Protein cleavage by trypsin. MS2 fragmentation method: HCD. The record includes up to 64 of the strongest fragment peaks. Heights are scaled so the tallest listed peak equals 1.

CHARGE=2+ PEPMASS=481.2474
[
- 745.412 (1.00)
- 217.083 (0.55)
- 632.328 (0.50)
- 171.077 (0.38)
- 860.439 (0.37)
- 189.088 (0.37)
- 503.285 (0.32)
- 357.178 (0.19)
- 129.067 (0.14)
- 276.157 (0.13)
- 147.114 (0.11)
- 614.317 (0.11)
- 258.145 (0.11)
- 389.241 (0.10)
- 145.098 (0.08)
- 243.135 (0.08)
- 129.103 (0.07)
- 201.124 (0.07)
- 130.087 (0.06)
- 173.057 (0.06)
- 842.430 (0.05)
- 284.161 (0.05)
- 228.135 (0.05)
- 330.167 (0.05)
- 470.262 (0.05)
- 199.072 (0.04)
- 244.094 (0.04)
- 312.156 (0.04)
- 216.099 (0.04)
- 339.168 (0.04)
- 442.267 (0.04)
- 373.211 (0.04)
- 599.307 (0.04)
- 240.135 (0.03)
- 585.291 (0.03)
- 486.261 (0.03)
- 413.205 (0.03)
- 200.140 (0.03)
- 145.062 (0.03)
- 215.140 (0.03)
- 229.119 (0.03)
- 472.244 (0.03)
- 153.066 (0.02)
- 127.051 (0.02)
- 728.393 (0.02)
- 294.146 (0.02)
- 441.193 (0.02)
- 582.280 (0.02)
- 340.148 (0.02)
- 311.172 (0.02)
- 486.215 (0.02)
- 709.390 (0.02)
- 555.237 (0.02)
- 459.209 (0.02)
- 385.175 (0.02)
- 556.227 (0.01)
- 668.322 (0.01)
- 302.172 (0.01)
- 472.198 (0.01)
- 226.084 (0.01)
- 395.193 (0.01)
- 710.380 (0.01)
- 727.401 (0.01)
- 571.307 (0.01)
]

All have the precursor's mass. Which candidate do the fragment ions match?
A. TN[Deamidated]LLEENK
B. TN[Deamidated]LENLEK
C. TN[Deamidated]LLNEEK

B - TN[Deamidated]LENLEK.

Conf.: secure, 99%
Ion assignments: 129.103 -> y1-H2O, 130.087 -> y1-NH3, 147.114 -> y1, 189.088 -> a2, 199.072 -> b2-H2O, 200.140 -> internal NL-CO, 201.124 -> internal N[Deamidated]L-CO, 215.140 -> internal LE-CO, 216.099 -> internal EN-CO, 217.083 -> b2, 226.084 -> internal EN-H2O, 228.135 -> internal NL, 229.119 -> internal N[Deamidated]L, 243.135 -> internal LE, 244.094 -> internal EN, 258.145 -> y2-H2O, 276.157 -> y2, 302.172 -> a3, 312.156 -> b3-H2O, 330.167 -> b3, 339.168 -> internal LEN-H2O, 357.178 -> internal LEN, 373.211 -> y6(2+), 389.241 -> y3, 459.209 -> b4, 470.262 -> internal LENL, 472.244 -> parent-H2O(2+), 486.261 -> y4-NH3, 503.285 -> y4, 556.227 -> b5-NH3, 614.317 -> y5-H2O, 632.328 -> y5, 668.322 -> b6-H2O, 727.401 -> y6-H2O, 745.412 -> y6, 842.430 -> y7-H2O, 860.439 -> y7